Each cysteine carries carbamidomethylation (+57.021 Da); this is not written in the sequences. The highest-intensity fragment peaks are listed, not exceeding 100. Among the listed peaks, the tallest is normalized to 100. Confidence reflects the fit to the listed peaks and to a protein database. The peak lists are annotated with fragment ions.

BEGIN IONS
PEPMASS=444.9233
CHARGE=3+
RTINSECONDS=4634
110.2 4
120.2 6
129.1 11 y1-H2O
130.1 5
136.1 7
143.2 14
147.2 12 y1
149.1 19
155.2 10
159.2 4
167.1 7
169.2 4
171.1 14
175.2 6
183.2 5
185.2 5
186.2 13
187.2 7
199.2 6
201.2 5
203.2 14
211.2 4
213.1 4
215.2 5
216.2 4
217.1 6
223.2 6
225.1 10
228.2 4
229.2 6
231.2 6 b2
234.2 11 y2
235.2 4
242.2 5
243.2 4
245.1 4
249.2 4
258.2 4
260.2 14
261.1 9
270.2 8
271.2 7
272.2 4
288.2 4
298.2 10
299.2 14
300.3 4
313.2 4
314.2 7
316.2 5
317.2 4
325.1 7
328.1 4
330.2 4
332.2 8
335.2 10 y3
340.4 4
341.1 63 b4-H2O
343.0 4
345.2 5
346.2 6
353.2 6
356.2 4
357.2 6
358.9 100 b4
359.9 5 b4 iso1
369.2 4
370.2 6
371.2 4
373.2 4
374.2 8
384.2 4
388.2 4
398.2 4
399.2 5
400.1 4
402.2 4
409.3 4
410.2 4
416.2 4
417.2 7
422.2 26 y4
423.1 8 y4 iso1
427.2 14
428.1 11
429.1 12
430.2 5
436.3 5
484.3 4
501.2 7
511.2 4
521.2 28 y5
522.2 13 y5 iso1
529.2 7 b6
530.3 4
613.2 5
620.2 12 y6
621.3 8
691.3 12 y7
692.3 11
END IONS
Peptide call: VMAGLGIAVVSTSK
Confidence in the match: near certain
Modified residues: none | Precursor mass error: -0.2 ppm | Intensity explained: 38% | Bonds covered: 10 of 13 | Measured neutral mass: 1331.748 Da | Stretches of unproven order: V1-M2, A3-G4, L5-G6

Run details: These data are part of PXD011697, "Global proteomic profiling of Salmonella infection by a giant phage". Origin (species): Salmonella phage SPN3US. Sample conditions: material: cells; medium: M9CA medium with glucose. Protein digestion was performed with trypsin. The peptides were measured on Orbitrap Fusion Lumos. Expect fragment mass errors of up to 0.5 m/z.